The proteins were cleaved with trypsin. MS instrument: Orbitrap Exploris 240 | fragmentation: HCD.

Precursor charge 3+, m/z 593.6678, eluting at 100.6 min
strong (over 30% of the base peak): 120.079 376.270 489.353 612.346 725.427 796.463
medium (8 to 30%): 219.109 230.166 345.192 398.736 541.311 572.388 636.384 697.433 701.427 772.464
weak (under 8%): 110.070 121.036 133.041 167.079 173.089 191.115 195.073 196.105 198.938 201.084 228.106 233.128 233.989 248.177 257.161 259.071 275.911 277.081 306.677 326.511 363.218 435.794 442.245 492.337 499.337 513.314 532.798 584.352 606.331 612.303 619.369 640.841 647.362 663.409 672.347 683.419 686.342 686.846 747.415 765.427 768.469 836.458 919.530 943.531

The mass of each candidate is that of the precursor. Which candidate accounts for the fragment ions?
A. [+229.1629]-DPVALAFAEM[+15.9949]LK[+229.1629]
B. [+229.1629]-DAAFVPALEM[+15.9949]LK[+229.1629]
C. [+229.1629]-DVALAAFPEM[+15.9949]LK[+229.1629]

Choice A, [+229.1629]-DPVALAFAEM[+15.9949]LK[+229.1629].

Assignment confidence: 0.99
Ion assignments: 376.270 y1; 489.353 y2; 636.384 y3; 765.427 y4; 836.458 y5; 345.192 b1; 442.245 b2; 541.311 b3; 612.346 b4; 725.427 b5; 796.463 b6; 943.531 b7; 572.388 y3-CH4SO; 701.427 y4-CH4SO; 747.415 y4-H2O; 772.464 y5-CH4SO; 919.530 y6-CH4SO; 513.314 a3; 584.352 a4; 697.433 a5; 768.469 a6; 173.089 AE-CO internal; 191.115 AF-CO internal; 201.084 AE internal; 219.109 AF internal; 259.071 EM[+15.9949]-H2O internal; 277.081 EM[+15.9949] internal; 120.079 imm(F); 230.166 intact tag